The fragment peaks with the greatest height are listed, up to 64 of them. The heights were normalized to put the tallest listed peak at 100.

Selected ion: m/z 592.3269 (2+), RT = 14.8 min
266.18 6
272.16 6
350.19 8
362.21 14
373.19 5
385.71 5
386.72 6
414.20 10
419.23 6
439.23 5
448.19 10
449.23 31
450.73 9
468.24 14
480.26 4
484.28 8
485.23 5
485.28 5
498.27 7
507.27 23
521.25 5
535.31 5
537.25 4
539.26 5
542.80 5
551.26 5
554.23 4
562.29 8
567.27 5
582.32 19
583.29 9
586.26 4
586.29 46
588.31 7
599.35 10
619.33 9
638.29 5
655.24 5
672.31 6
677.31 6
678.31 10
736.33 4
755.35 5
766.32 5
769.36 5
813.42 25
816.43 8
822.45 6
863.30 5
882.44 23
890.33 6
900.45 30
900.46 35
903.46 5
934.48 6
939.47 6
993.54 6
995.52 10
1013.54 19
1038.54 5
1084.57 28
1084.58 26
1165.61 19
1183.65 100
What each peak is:
y3: 362.21
y4: 449.23
y5: 586.29
y6++: 350.19
y7: 813.42
y8: 900.45
y8++: 450.73
y9: 1013.54
y9++: 507.27
y10: 1084.57
b5: 485.28
b8: 822.45
y8-H2O: 882.44
y9-H2O: 995.52
y9-H2O++: 498.27
b3-H2O: 266.18
b5-NH3: 468.24
p: 1183.65
Interpretation: VAISNLHSNTK
Assignment confidence: very high
PTMs: none | Theoretical neutral mass: 1182.6357 Da | Precursor error: +3.0 ppm | Share of listed intensity explained: 54% | Bond coverage: 8 of 10 | Neutral mass: 1182.639 Da | Residues whose order the peaks leave open: N9-K11

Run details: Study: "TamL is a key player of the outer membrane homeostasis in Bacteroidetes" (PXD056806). Source species: Flavobacterium johnsoniae. Digested with trypsin. The instrument in this experiment was timsTOF Pro.